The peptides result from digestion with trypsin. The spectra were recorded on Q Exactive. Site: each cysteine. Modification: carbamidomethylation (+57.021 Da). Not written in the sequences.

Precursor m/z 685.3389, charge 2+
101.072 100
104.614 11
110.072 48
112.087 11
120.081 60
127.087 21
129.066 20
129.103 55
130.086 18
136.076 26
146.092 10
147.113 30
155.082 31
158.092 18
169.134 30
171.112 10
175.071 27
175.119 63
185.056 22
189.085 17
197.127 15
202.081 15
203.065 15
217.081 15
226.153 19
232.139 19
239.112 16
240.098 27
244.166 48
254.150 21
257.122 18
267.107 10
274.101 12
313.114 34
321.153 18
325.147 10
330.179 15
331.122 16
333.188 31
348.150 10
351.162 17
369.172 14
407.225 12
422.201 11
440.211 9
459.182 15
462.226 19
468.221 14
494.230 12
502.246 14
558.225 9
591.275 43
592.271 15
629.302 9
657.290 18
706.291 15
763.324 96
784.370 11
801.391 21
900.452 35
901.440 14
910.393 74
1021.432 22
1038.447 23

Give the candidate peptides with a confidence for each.
1) TDGPVVQEHYPK, probability 0.99

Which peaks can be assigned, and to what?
[(101.072, "imm. Q"), (110.072, "imm. H"), (129.103, "y1-H2O"), (130.086, "y1-NH3"), (136.076, "imm. Y"), (147.113, "y1"), (189.085, "a2"), (217.081, "b2"), (226.153, "y2-H2O"), (244.166, "y2"), (274.101, "b3"), (407.225, "y3"), (784.370, "y6-NH3"), (801.391, "y6"), (900.452, "y7")]